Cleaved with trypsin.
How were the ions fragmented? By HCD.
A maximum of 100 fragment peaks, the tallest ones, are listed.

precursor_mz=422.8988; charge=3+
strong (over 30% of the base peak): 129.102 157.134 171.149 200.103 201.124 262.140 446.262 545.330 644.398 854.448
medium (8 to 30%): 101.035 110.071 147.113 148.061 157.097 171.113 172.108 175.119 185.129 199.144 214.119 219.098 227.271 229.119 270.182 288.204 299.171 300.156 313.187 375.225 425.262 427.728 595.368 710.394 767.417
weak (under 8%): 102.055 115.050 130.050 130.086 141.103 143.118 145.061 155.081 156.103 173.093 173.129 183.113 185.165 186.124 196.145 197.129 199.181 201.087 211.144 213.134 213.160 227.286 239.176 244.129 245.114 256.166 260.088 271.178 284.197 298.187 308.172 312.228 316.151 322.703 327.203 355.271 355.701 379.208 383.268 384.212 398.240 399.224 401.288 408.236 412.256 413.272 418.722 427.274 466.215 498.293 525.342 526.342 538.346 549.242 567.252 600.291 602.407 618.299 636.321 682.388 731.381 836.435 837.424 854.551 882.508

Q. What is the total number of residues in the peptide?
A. Its length is 12 residues.

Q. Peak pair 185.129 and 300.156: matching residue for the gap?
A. gap=115.027; residue=aspartate (D); residue mass=115.027

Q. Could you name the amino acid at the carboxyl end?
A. Residue: arginine (R).

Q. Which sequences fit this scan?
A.
- ALDLSGDGLHLR - 0.99

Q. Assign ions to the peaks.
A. 175.119 y1, 288.204 y2, 425.262 y3, 213.134 y3 2+, 538.346 y4, 595.368 y5, 298.187 y5 2+, 710.394 y6, 355.701 y6 2+, 767.417 y7, 384.212 y7 2+, 854.448 y8, 427.728 y8 2+, 185.129 b2, 300.156 b3, 271.178 y2-NH3, 408.236 y3-NH3, 836.435 y8-H2O, 837.424 y8-NH3, 418.722 y8-H2O 2+, 157.134 a2, 260.088 internal-SGD, 308.172 internal-GLH, 316.151 internal-DLS, 110.071 immonium H

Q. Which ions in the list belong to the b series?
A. b2 and b3.

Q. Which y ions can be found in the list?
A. y1, y2, y3, y4, y5, y6, y7 and y8.